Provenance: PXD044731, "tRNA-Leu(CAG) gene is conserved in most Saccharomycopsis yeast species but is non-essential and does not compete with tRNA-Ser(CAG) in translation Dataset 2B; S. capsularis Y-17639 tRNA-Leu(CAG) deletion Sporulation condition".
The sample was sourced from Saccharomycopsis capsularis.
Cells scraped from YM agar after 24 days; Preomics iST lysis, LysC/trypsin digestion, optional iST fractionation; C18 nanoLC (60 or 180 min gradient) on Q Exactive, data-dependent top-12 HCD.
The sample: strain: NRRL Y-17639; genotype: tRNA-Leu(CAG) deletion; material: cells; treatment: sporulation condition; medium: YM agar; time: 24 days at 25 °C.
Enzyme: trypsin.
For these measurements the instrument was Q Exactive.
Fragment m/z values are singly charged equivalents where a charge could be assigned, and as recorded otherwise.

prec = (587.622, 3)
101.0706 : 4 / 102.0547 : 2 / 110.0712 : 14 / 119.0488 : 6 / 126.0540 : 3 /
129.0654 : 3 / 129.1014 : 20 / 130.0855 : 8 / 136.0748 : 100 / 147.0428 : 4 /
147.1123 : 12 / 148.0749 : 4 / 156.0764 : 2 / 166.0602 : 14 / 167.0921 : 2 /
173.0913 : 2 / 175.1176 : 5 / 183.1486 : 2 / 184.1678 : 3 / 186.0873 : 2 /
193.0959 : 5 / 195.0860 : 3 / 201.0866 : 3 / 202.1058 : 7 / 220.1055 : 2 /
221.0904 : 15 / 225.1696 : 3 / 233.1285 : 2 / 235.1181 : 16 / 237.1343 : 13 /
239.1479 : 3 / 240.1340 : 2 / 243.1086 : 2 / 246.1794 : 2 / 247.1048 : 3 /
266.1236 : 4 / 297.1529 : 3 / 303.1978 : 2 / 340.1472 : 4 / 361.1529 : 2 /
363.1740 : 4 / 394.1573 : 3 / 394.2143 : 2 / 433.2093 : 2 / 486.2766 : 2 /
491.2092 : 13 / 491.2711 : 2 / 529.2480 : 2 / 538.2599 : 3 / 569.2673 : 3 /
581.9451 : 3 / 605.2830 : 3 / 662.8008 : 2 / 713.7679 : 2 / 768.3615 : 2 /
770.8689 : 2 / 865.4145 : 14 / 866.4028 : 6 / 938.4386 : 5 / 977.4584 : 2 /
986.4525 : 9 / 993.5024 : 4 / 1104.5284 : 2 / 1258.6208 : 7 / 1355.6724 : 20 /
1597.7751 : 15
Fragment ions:
- Imm-Q, 101.0706
- Imm-H, 110.0712
- GA internal, 129.0654
- y1-H2O, 129.1014
- y1-NH3, 130.0855
- Imm-Y, 136.0748
- y1, 147.1123
- AN internal, 186.0873
- a2, 193.0959
- b2, 221.0904
- PH internal, 235.1181
- GAN internal, 243.1086
- y2, 246.1794
- HQ internal, 266.1236
- PAQ internal, 297.1529
- PHQ internal, 363.1740
- HQK internal, 394.2143
- y7++, 433.2093
- PHQK internal, 491.2711
- y4, 569.2673
- precursor-NH3+++, 581.9451
- y6, 768.3615
- y13++, 770.8689
- y7, 865.4145
- y8, 993.5024
- y9-NH3, 1104.5284
- y10, 1258.6208
- y11, 1355.6724
- y14, 1597.7751
Proposed peptide: YGANPHQKPAQC(+57.02)YVK
P(correct): 99%
Modified residues: carbamidomethylation on C12; Elemental formula: C78H117N23O22S; Theoretical neutral mass: 1759.8464 Da; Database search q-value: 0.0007; Source protein: Bifunctional phosphoribosylaminoimidazolecarboxamide formyltransferase/IMP cyclohydrolase (DASC09_018750, A0AAV5QJJ6); Protein positions: 205-219; Measured neutral mass: 1759.844 Da; Residues the ladder does not order: A3-N4, H6-Q7, A10-Q11, C12-Y13